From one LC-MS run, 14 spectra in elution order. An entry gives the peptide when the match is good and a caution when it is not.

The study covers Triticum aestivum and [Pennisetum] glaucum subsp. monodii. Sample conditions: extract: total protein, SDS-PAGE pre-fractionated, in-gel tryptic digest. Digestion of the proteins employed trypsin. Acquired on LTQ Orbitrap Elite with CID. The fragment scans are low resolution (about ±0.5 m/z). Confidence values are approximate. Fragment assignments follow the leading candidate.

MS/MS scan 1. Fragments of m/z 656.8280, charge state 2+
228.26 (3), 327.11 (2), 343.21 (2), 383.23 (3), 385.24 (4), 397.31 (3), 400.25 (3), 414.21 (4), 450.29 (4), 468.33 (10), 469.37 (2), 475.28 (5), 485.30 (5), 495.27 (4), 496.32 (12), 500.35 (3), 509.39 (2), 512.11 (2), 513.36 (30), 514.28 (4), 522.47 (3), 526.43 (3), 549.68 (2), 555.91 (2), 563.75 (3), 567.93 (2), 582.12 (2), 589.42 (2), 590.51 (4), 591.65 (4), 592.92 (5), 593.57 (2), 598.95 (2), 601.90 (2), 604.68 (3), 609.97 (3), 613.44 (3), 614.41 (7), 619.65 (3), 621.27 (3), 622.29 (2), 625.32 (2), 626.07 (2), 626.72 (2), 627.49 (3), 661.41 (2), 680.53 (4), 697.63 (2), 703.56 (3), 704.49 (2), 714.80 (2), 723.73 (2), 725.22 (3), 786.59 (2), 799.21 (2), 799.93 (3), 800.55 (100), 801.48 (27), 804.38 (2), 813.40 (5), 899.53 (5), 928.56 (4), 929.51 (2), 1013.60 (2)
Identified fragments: 475.28 is y4, 590.51 is y5 +D, 800.55 is y7 +PL, 899.53 is y8 +V, 414.21 is b4, 513.36 is b5 +V, 397.31 is b4-NH3, 495.27 is b5-H2O, 496.32 is b5-NH3, 485.30 is a5, 514.28 is b5 M+1, 801.48 is y7 M+1
Sequences that fit:
1. ADLNVPLDDGQR [99%]
PTMs: none
Error: -0.3 ppm
Stretches of unproven order: A1-N4, P6-L7, D9-R12

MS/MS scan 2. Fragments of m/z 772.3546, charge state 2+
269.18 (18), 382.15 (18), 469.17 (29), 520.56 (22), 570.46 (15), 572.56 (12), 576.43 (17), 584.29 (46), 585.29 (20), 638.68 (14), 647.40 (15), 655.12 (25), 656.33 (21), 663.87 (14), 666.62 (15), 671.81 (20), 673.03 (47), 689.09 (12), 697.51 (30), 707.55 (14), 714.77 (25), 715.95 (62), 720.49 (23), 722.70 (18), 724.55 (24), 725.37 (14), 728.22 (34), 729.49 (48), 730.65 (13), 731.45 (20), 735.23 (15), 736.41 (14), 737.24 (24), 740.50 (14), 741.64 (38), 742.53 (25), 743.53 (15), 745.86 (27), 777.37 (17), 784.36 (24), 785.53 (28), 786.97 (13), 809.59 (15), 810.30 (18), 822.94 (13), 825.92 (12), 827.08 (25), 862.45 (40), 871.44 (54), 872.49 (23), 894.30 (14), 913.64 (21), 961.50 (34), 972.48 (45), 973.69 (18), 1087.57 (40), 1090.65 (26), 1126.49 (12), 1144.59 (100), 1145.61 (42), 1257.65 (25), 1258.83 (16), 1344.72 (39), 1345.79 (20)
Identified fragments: 469.17 is y3 +FM(+15.99)R, 584.29 is y4 +D, 697.51 is y5 +L, 784.36 is y6 +S, 871.44 is y7 +S, 972.48 is y8 +T, 1087.57 is y9 +D, 1144.59 is y10 +G, 1257.65 is y11 +I, 1344.72 is y12 +S, 673.03 is y12(2+), 1126.49 is y10-H2O, 269.18 is b3-H2O, 585.29 is y4 M+1, 872.49 is y7 M+1, 1145.61 is y10 M+1, 1258.83 is y11 M+1, 1345.79 is y12 M+1
Sequences that fit:
1. AQSIGDTSSLDFM(+15.99)R [99%]
PTMs: oxidation on M13
Error: -2.4 ppm
Stretches of unproven order: A1-Q2, F12-R14

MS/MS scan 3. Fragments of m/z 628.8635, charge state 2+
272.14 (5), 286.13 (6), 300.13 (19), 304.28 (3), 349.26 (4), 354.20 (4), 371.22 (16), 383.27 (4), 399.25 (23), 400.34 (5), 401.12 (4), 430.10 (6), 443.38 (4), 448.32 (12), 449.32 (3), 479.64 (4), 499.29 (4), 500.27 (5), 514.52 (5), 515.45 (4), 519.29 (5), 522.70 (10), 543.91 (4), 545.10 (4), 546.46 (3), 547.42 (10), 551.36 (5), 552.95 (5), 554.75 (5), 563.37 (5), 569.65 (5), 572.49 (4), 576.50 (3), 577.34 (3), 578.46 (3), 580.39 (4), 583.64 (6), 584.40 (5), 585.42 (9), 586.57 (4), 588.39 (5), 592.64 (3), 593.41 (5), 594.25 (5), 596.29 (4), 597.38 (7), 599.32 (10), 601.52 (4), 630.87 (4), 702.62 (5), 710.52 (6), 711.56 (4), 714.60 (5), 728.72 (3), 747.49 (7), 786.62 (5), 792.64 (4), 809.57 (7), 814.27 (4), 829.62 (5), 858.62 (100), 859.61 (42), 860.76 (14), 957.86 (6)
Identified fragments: 349.26 is y3 +SSR, 448.32 is y4 +V, 547.42 is y5 +V, 858.62 is y8 +PTL, 300.13 is b3 +LGE, 399.25 is b4 +V, 597.38 is b6 +PT, 710.52 is b7 +L, 809.57 is b8 +V, 371.22 is a4, 400.34 is b4 M+1, 449.32 is y4 M+1, 859.61 is y8 M+1
Sequences that fit:
1. LGEVPTLVVSSR [99%]
PTMs: none
Error: -0.9 ppm
Stretches of unproven order: L1-E3, P5-T6, S10-R12

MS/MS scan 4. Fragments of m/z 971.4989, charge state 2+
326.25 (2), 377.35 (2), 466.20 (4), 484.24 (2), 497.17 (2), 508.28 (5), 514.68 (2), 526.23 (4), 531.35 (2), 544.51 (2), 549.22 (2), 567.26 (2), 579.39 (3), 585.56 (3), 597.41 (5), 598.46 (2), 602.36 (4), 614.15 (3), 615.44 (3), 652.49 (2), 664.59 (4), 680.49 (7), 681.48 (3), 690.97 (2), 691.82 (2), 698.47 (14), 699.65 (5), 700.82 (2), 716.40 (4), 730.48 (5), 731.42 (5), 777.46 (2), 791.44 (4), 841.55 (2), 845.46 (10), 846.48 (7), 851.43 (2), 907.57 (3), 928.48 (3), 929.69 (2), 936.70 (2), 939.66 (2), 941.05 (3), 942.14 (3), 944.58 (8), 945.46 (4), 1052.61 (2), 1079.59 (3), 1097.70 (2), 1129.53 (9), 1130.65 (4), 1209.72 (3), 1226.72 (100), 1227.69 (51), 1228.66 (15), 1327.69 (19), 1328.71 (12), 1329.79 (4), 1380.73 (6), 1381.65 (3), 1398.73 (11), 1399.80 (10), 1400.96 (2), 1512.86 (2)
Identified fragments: 531.35 is y4, 602.36 is y5 +A, 730.48 is y6 +Q, 845.46 is y7 +D, 944.58 is y8 +V, 1129.53 is y10 +GQ, 1226.72 is y11 +P, 1327.69 is y12 +T, 664.59 is y12(2+), 1398.73 is y13 +A, 615.44 is b6, 716.40 is b7 +T, 1097.70 is b11, 1209.72 is y11-NH3, 1380.73 is y13-H2O, 326.25 is b3-H2O, 526.23 is b5-H2O, 597.41 is b6-H2O, 698.47 is b7-H2O, 1079.59 is b11-H2O, 598.46 is b6-H2O M+1, 699.65 is b7-H2O M+1, 945.46 is y8 M+1, 1130.65 is y10 M+1, 1227.69 is y11 M+1, 1328.71 is y12 M+1, 1399.80 is y13 M+1
Sequences that fit:
1. ELTSLATPGQVDQAQLDR [99%]
PTMs: none
Error: +1.5 ppm
Stretches of unproven order: E1-L5, G9-Q10, Q15-R18

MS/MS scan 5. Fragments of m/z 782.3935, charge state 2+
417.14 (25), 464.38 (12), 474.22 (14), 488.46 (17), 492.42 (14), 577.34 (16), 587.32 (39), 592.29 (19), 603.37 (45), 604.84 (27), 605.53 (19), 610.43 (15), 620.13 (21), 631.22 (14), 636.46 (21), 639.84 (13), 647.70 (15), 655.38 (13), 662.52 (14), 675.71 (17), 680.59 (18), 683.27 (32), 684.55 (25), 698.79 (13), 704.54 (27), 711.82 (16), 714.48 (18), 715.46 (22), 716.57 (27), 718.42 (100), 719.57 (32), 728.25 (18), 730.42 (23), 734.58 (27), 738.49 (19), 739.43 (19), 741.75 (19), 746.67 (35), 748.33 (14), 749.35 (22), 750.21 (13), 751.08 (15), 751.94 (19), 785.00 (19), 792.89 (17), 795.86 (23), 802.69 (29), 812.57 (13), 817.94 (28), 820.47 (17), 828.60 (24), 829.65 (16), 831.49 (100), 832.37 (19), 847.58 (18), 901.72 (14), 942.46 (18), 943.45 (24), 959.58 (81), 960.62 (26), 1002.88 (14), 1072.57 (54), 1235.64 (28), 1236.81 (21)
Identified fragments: 417.14 is y3 +NQR, 488.46 is y4 +A, 603.37 is y5 +D, 718.42 is y6 +D, 831.49 is y7 +L, 959.58 is y8 +Q, 1072.57 is y9 +L, 1235.64 is y10 +Y, 492.42 is b5, 605.53 is b6 +L, 474.22 is b5-H2O, 587.32 is b6-H2O, 715.46 is b7-H2O, 828.60 is b8-H2O, 943.45 is b9-H2O, 464.38 is a5, 577.34 is a6, 719.57 is y6 M+1, 829.65 is b8-H2O M+1, 832.37 is y7 M+1, 960.62 is y8 M+1, 1236.81 is y10 M+1
Sequences that fit:
1. GGTLYLQLDDANQR [99%]
PTMs: none
Error: +2.3 ppm
Stretches of unproven order: G1-L4, N12-R14

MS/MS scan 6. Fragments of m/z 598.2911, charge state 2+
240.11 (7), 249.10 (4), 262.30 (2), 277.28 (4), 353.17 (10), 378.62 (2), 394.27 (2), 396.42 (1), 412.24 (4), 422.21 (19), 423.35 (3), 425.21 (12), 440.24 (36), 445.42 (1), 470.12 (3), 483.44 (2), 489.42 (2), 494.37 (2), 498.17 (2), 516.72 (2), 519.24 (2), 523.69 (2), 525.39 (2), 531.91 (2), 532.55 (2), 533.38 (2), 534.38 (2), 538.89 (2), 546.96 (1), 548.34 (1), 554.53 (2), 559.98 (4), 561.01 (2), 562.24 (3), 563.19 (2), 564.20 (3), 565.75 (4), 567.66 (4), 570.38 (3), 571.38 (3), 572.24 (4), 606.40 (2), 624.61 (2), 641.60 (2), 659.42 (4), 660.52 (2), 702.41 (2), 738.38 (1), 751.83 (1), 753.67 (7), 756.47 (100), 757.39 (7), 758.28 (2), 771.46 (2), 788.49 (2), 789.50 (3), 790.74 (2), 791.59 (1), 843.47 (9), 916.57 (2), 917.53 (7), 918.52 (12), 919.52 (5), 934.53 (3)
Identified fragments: 572.24 is y5, 756.47 is y7 +LA, 277.28 is b2 +(+42.01)-M(+15.99)S, 440.24 is b3 +Y, 934.53 is b8, 422.21 is b3-H2O, 917.53 is b8-NH3, 249.10 is a2, 412.24 is a3, 423.35 is b3-H2O M+1, 757.39 is y7 M+1
Sequences that fit:
1. (+42.01)-M(+15.99)SYLAPVNSR [70%]

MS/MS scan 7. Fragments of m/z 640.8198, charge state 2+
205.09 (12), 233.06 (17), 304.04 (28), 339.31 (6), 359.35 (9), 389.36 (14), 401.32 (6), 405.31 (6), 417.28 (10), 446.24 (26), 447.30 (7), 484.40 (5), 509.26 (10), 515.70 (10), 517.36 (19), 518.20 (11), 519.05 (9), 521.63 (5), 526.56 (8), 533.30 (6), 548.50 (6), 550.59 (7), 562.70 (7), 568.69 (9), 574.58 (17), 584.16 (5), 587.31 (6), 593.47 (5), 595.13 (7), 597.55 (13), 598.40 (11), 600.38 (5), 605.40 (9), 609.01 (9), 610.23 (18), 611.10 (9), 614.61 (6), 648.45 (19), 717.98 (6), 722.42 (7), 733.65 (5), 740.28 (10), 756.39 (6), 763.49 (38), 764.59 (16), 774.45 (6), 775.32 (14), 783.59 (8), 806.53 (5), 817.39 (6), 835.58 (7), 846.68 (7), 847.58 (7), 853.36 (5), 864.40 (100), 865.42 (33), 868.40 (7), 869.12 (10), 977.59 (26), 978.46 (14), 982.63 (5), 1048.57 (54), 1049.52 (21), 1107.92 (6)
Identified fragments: 359.35 is y3 +ALR, 446.24 is y4 +S, 517.36 is y5 +A, 648.45 is y6 +M, 763.49 is y7 +D, 864.40 is y8 +T, 977.59 is y9 +I, 1048.57 is y10 +A, 233.06 is b2 +TM, 304.04 is b3 +A, 417.28 is b4 +I, 835.58 is b8, 817.39 is b8-H2O, 205.09 is a2, 389.36 is a4, 447.30 is y4 M+1, 764.59 is y7 M+1, 865.42 is y8 M+1, 978.46 is y9 M+1, 1049.52 is y10 M+1
Sequences that fit:
1. TMAITDMASALR [99%]
PTMs: none
Error: -1.1 ppm
Stretches of unproven order: T1-M2, A10-R12

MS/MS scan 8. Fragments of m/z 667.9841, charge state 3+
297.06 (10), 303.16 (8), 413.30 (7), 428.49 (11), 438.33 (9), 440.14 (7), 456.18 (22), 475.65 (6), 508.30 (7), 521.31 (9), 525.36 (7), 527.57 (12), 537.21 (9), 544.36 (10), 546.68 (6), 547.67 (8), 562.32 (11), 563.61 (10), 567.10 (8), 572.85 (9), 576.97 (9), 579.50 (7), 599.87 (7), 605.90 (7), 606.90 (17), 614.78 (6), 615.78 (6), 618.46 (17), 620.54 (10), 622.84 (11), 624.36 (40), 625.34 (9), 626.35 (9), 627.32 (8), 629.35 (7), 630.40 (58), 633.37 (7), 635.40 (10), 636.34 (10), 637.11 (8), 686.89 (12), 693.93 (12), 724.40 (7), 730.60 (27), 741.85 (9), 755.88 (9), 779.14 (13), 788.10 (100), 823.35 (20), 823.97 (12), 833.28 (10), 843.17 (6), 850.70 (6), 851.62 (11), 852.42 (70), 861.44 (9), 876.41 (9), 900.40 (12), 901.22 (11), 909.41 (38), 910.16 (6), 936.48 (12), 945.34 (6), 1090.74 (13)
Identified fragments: 303.16 is y3 +GAR, 508.30 is y9(2+), 572.85 is y10(2+) +E, 629.35 is y11(2+) +L, 686.89 is y12(2+) +D, 730.60 is y13(2+) +S, 788.10 is y14(2+) +D, 823.35 is y15(2+) +A, 909.41 is y17(2+) +DG, 606.90 is y17(3+), 622.84 is b12(2+), 850.70 is b16(2+), 630.40 is b7 or y18(3+)
Sequences that fit:
1. (+42.01)-AADGADSDLEEQLKDVGAR [99%]
PTMs: acetylation on the N-terminus
Error: +0.9 ppm
Stretches of unproven order: A1-A2, D3-G4, E11-Q12, L13-V16, G17-R19

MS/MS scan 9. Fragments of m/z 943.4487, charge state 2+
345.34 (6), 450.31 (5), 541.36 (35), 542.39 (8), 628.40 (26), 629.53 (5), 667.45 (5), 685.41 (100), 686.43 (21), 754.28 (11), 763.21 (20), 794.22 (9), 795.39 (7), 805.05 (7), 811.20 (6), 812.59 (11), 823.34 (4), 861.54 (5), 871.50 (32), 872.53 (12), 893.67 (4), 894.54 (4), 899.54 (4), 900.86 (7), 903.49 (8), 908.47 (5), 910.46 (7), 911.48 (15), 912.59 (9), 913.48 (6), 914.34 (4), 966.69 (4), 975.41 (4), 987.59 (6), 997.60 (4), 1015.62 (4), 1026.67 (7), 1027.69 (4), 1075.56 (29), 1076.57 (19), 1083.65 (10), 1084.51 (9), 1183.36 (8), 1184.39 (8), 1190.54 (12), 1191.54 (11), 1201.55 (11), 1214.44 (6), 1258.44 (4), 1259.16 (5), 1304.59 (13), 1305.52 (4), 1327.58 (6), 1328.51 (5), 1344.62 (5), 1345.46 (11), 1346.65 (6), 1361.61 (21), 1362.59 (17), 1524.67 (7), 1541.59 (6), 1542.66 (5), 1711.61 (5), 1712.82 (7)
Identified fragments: 345.34 is y3 +AVR, 541.36 is y5 +PV, 628.40 is y6 +S, 685.41 is y7 +G, 871.50 is y8 +W, 1075.56 is y10 +FG, 1190.54 is y11 +D, 1304.59 is y12 +N, 1361.61 is y13 +G, 763.21 is y14(2+) +Y, 812.59 is y15(2+) +V, 811.20 is b7, 1201.55 is b10 +FGW, 1258.44 is b11 +G, 1345.46 is b12 +S, 1541.59 is b14 +PV, 667.45 is y7-H2O, 910.46 is y9-H2O, 911.48 is y9-NH3, 1344.62 is y13-NH3, 794.22 is b7-NH3, 1184.39 is b10-NH3, 1327.58 is b12-H2O, 542.39 is y5 M+1, 629.53 is y6 M+1, 686.43 is y7 M+1, 872.53 is y8 M+1, 912.59 is y9-NH3 M+1, 1076.57 is y10 M+1, 1191.54 is y11 M+1, 1305.52 is y12 M+1, 1346.65 is b12 M+1, 1362.59 is y13 M+1, 1542.66 is b14 M+1
Sequences that fit:
1. FDVYGNDFGWGSPVAVR [99%]
PTMs: none
Error: +1.8 ppm
Stretches of unproven order: F1-D2, F8-G9, P13-V14, A15-R17

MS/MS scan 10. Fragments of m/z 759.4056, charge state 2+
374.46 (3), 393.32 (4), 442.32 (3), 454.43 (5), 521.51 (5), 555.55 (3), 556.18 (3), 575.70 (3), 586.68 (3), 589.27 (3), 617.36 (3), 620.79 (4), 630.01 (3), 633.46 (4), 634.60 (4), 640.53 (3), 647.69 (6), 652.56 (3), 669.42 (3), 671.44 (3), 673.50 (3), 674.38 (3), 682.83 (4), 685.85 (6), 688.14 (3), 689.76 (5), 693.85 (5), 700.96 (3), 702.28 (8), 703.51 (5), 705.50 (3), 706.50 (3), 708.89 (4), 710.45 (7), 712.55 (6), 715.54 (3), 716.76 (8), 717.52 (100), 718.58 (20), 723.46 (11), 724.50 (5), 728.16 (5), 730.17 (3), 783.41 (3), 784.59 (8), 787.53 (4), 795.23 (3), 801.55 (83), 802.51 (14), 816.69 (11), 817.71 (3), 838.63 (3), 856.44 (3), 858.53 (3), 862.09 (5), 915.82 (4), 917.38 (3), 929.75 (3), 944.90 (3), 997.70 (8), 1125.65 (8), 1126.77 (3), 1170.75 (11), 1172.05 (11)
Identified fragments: 801.55 is y9, 717.52 is b7, 816.69 is b8 +V, 1170.75 is b12, 784.59 is y9-NH3, 702.28 is y15(2+) or y8, 718.58 is b7 M+1, 802.51 is y9 M+1, 817.71 is b8 M+1
Sequences that fit:
1. DTLMAGQVLAAVGGSK [30%]

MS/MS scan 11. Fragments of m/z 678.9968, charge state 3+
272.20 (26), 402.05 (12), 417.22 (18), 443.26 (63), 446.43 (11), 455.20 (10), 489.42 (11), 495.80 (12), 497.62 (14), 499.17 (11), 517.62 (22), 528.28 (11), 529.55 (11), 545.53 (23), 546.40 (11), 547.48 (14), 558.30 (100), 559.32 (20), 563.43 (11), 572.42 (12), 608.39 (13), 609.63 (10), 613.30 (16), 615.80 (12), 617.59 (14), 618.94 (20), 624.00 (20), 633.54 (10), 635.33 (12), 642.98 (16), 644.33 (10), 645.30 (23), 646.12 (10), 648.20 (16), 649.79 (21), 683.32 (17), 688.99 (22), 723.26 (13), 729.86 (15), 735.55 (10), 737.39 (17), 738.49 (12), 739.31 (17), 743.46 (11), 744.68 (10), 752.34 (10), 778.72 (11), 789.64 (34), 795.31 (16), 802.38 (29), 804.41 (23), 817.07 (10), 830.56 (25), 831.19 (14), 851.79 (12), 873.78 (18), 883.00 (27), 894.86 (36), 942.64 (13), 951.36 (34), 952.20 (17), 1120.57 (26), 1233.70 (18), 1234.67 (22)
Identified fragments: 443.26 is y4, 558.30 is y5 +D, 802.38 is y7 +ML, 624.00 is y11(2+), 563.43 is b5, 789.64 is b7 +II, 1120.57 is b10 +SDE, 1233.70 is b11 +L, 617.59 is b11(2+), 683.32 is b12(2+) +M, 739.31 is b13(2+) +L, 417.22 is b4-H2O, 608.39 is b11-H2O(2+), 272.20 is y2 or b3, 559.32 is y5 M+1
Sequences that fit:
1. EAAYQIISDELMLDGNPR [90%]
PTMs: none
Error: -2.1 ppm
Stretches of unproven order: E1-Q5, S8-E10, G15-R18

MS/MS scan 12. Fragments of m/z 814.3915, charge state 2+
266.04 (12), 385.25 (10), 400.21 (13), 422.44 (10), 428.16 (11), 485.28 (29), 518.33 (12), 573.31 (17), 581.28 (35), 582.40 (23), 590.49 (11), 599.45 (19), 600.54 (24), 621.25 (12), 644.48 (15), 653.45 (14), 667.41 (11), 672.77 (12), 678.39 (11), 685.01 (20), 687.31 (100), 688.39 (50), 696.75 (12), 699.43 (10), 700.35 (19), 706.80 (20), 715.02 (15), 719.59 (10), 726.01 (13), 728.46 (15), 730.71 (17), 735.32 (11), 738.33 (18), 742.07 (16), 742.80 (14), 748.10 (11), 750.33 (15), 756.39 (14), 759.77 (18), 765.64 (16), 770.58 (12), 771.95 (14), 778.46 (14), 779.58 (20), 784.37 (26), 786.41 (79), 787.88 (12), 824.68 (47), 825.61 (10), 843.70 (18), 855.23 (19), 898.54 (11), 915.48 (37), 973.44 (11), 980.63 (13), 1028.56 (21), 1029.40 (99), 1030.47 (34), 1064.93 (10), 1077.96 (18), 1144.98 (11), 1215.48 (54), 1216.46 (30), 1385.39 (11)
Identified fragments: 485.28 is y3 +FYR, 687.31 is y5 +SD, 786.41 is y6 +V, 915.48 is y7 +E, 1029.40 is y8 +N, 1215.48 is y9 +W, 599.45 is b5, 1028.56 is b9, 581.28 is b5-H2O, 385.25 is a4, 688.39 is y5 M+1, 1030.47 is y8 M+1, 1216.46 is y9 M+1
Sequences that fit:
1. ELGLWNEVSDFYR [99%]
PTMs: none
Error: +0.4 ppm
Stretches of unproven order: E1-L4, F11-R13

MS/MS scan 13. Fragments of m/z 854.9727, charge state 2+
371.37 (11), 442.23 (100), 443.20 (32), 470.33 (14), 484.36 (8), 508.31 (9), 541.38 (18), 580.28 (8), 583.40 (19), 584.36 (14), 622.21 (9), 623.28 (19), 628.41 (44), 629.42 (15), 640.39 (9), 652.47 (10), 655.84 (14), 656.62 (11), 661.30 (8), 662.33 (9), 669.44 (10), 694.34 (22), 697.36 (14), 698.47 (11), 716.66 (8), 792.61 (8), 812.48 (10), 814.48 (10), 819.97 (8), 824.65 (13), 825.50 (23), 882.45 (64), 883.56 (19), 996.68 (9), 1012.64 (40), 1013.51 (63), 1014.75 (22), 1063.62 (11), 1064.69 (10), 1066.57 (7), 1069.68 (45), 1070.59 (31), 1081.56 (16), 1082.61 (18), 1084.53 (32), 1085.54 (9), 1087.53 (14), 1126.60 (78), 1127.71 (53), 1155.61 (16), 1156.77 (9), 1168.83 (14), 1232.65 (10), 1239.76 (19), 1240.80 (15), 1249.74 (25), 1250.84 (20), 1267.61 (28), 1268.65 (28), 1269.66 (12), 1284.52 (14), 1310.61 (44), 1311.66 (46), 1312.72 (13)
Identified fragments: 442.23 is y4, 541.38 is y5 +V, 628.41 is y6 +S, 814.48 is y7 +W, 1012.64 is y9 +PT, 1069.68 is y10 +G, 1126.60 is y11 +G, 1239.76 is y12 +L, 470.33 is b5, 583.40 is b6 +L, 640.39 is b7 +G, 697.36 is b8 +G, 1081.56 is b11 +PTW, 1267.61 is b13 +SV, 1063.62 is b11-H2O, 1249.74 is b13-H2O, 669.44 is a8, 443.20 is y4 M+1, 629.42 is y6 M+1, 1070.59 is y10 M+1, 1127.71 is y11 M+1, 1240.80 is y12 M+1, 1250.84 is b13-H2O M+1, 1268.65 is b13 M+1
Sequences that fit:
1. DAVALLGGPTWSVPLGR [99%]
PTMs: none
Error: +0.0 ppm
Stretches of unproven order: D1-L5, P9-T10, P14-R17

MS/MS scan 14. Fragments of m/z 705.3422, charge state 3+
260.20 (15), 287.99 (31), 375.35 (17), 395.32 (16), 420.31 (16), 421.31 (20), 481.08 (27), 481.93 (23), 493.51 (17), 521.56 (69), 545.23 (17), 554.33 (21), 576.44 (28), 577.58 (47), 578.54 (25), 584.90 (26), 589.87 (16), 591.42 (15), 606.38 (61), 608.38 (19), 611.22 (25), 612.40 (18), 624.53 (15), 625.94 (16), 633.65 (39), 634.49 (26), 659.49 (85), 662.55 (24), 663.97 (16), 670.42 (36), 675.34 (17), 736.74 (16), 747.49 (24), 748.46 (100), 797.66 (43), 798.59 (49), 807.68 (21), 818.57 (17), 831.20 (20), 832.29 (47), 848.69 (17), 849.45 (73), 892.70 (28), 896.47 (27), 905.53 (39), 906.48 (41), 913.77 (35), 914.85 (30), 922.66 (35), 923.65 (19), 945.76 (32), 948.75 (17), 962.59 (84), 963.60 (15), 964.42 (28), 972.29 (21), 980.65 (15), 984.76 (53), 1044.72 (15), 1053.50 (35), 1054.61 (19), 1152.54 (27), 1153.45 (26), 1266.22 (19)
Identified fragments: 420.31 is y4, 748.46 is y7 +NLT, 849.45 is y8 +T, 962.59 is y9 +L, 913.77 is y17(2+), 1053.50 is b9, 1152.54 is b10 +V, 633.65 is b11(2+) +L, 797.66 is b14(2+) +TNL, 984.76 is b18(2+), 624.53 is b11-H2O(2+), 260.20 is a2, 963.60 is y9 M+1, 1054.61 is b9 M+1
Sequences that fit:
1. TWVDSFGEMVLTNLTTGDK [99%]
PTMs: none
Error: +0.5 ppm
Stretches of unproven order: T1-W2, V3-M9, N13-L14, T16-D18